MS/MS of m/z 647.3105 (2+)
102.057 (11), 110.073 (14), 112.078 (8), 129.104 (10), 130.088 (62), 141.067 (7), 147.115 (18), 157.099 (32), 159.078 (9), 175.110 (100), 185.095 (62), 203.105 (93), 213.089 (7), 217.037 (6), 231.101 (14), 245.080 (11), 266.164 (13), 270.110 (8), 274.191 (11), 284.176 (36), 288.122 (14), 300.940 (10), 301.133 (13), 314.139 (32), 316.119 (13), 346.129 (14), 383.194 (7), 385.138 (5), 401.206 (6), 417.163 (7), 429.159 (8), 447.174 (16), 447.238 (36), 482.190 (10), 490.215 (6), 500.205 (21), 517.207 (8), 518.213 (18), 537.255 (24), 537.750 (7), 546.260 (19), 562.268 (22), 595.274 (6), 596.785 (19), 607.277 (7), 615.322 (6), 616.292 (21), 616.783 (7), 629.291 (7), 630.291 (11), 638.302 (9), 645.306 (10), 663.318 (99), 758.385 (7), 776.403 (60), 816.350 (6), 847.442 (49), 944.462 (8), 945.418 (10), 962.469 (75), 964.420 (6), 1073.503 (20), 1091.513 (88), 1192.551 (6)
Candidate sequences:
#1 TTEDAITDYHK, 99%
Formula: C55H84N14O22; Error: +13.9 ppm; Protein: Methionine--tRNA ligase (metG, A0AB35FXN5); Precursor neutral mass: 1292.606 Da; Residues whose order the peaks leave open: none
Peak annotations:
102.057,E immonium
110.073,H immonium
129.104,y1-H2O
130.088,y1-NH3
147.115,y1
175.110,a2
185.095,b2-H2O
203.105,b2
213.089,int. TE-H2O
231.101,int. TE
245.080,int. ED
266.164,y2-H2O
284.176,y2
301.133,int. YH
314.139,b3-H2O
316.119,int. EDA
346.129,int. TED
401.206,int. DAIT
447.174,b4
447.238,y3
500.205,b5-H2O
517.207,int. TDYH
518.213,b5
537.255,y9-H2O²⁺
537.750,y9-NH3²⁺
546.260,y9²⁺
562.268,y4
596.785,y10²⁺
638.302,parent-H2O²⁺
645.306,y5-H2O
663.318,y5
758.385,y6-H2O
776.403,y6
847.442,y7
944.462,y8-H2O
962.469,y8
1073.503,y9-H2O
1091.513,y9

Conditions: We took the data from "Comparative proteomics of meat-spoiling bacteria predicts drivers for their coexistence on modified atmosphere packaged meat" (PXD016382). Digestion of the proteins employed trypsin. Run on Q Exactive HF-X, fragmented with HCD.